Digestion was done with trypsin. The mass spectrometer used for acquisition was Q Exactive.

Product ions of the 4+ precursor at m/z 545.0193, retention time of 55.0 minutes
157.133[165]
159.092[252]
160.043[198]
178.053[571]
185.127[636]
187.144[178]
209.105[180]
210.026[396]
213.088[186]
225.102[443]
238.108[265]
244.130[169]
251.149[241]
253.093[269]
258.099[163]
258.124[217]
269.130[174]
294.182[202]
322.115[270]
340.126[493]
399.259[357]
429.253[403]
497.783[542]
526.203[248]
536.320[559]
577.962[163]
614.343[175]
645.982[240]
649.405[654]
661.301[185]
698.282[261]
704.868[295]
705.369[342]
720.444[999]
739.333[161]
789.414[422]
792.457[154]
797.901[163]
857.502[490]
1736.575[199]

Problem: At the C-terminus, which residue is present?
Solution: That is arginine (R).

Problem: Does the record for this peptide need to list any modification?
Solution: Yes. Modification(s): a heavy SILAC label on R19.

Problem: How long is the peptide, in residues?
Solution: A total of 19 residues.

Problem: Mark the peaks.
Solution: 185.13 [y1+ +R(+10.01)], 399.26 [y3+ +LT], 536.32 [y4+ +H], 649.41 [y5+ +L], 720.44 [y6+ +A], 857.50 [y7+ +H], 429.25 [y7++], 497.78 [y8++ +H], 704.87 [y12++], 797.90 [y13++ +W], 577.96 [y14+++ +H], 244.13 [b3+ +SGV], 209.11 [internal HA], 251.15 [internal LH], 253.09 [internal DH], 258.12 [internal WA], 322.12 [internal SDH-H2O], 340.13 [internal SDH], 526.20 [internal SDHW], 159.09 [imm. W], 705.37 [y12++ iso1]

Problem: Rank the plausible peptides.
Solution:
  SGVSDHWALDDHHALHLTR(+10.01) [confident, 99%]

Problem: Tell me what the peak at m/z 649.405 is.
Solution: It is y5+ at m/z 649.405: the last 5 residues (LHLTR), charge 1+.